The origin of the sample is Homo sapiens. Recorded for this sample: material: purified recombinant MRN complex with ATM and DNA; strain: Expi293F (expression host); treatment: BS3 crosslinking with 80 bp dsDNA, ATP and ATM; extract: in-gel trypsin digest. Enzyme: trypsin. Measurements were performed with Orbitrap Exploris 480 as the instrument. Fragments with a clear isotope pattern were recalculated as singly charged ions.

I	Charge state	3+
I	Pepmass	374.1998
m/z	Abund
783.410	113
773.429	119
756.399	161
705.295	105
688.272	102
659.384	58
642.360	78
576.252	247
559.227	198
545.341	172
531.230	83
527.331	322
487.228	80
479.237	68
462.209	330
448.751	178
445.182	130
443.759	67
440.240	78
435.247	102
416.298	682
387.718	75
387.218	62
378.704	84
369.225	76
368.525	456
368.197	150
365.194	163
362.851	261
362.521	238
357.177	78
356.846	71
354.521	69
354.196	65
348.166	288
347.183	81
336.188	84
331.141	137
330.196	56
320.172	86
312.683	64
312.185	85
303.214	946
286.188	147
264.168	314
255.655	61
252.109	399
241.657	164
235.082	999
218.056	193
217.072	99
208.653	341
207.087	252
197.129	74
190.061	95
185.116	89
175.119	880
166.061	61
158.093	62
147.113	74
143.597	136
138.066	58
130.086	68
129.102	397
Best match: N[Ammonia-loss]HINNELKR [uncertain, 55%]; NHIN[Ammonia-loss]NELKR [outside chance, 20%]
Peak annotations for the first candidate: 175.119 (y1), 303.214 (y2), 416.298 (y3), 208.653 (y3²⁺), 545.341 (y4), 659.384 (y5), 330.196 (y5²⁺), 773.429 (y6), 387.218 (y6²⁺), 443.759 (y7²⁺), 235.082 (b2), 348.166 (b3), 462.209 (b4), 576.252 (b5), 705.295 (b6), 158.093 (y1-NH3), 286.188 (y2-NH3), 143.597 (y2-NH3²⁺), 527.331 (y4-H2O), 264.168 (y4-H2O²⁺), 642.360 (y5-NH3), 756.399 (y6-NH3), 378.704 (y6-NH3²⁺), 435.247 (y7-NH3²⁺), 217.072 (b2-H2O), 218.056 (b2-NH3), 331.141 (b3-NH3), 445.182 (b4-NH3), 559.227 (b5-NH3), 688.272 (b6-NH3), 207.087 (a2), 320.172 (a3), 368.197 (parent-H2O³⁺), 368.525 (parent-NH3³⁺), 357.177 (internal NEL), 365.194 (internal HIN), 479.237 (internal HINN)